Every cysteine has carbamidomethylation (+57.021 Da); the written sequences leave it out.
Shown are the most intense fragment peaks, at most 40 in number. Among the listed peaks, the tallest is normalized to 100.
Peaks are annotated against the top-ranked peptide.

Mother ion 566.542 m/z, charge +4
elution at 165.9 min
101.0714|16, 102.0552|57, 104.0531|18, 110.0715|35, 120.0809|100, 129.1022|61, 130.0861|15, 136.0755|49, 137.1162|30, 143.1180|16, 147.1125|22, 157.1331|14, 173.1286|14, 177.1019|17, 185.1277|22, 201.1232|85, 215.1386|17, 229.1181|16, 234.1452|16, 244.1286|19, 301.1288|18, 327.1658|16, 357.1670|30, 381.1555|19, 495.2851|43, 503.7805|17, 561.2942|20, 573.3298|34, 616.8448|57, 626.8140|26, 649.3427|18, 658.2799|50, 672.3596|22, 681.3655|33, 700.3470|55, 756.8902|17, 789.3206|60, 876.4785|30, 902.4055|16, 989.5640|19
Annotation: 102.0552 (imm(E)); 104.0531 (imm(M)); 110.0715 (imm(H)); 129.1022 (y1-H2O); 130.0861 (y1-NH3); 136.0755 (imm(Y)); 147.1125 (y1); 201.1232 (a2); 229.1181 (b2); 234.1452 (y2); 244.1286 (internal KD); 301.1288 (internal YH); 495.2851 (y9(2+)); 573.3298 (y11(2+)); 616.8448 (y12(2+)); 649.3427 (y6); 658.2799 (b5); 672.3596 (y13-H2O(2+)); 681.3655 (y13(2+)); 789.3206 (b6); 876.4785 (y8); 902.4055 (b7); 989.5640 (y9)
Peptide: DLYHEMIESGVINLKDATSK
Match confidence: very strong
Modified residues: none; Monoisotopic mass: 2262.1202 Da; Share of listed intensity explained: 64%; Bond coverage: 11 of 19; Precursor neutral mass: 2262.139 Da; Residues the ladder does not order: D1-L2, Y3-E5, G10-V11, N13-L14, K15-T18

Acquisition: organism=Homo sapiens. The sample: material: prostate tissue (FFPE radical prostatectomy); extract: whole cell protein extract, SAX fractionated; method: Super-SILAC spike-in reference, Q Exactive. Fragmented by HCD.